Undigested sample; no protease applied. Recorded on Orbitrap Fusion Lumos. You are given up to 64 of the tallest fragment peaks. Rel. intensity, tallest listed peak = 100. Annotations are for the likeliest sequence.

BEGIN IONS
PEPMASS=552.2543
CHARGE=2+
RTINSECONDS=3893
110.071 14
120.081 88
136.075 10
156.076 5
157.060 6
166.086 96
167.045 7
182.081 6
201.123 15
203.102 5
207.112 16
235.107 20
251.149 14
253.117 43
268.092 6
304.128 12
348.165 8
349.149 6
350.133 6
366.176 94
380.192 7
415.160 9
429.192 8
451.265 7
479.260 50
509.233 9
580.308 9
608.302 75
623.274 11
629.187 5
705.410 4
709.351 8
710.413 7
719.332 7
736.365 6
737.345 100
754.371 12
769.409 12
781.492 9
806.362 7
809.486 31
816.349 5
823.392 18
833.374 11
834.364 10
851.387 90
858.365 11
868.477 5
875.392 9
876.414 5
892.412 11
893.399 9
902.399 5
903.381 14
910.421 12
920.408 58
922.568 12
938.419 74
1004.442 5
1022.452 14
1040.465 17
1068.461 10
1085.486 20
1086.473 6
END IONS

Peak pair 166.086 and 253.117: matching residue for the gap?
Gap 87.031: serine (S), residue mass 87.032.

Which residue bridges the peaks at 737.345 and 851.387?
Gap 114.042: asparagine (N), residue mass 114.043.

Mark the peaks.
mz,ion
166.086,y1
253.117,y2
875.392,y7
366.176,b3
479.260,b4
608.302,b5
737.345,b6
851.387,b7
938.419,b8
235.107,y2-H2O
349.149,y3-H2O
350.133,y3-NH3
858.365,y7-NH3
429.192,y7-H2O++
348.165,b3-H2O
719.332,b6-H2O
833.374,b7-H2O
834.364,b7-NH3
920.408,b8-H2O
201.123,a2
451.265,a4
580.308,a5
709.351,a6
823.392,a7
910.421,a8
251.149,internal LH
380.192,internal HLE
509.233,internal HLEE
110.071,immonium H
120.081,immonium F

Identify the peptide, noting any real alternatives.
DLHLEENSF 99%

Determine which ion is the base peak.
The ion observed at m/z 737.345 is b6. It represents the first 6 residues (DLHLEE), charge 1+.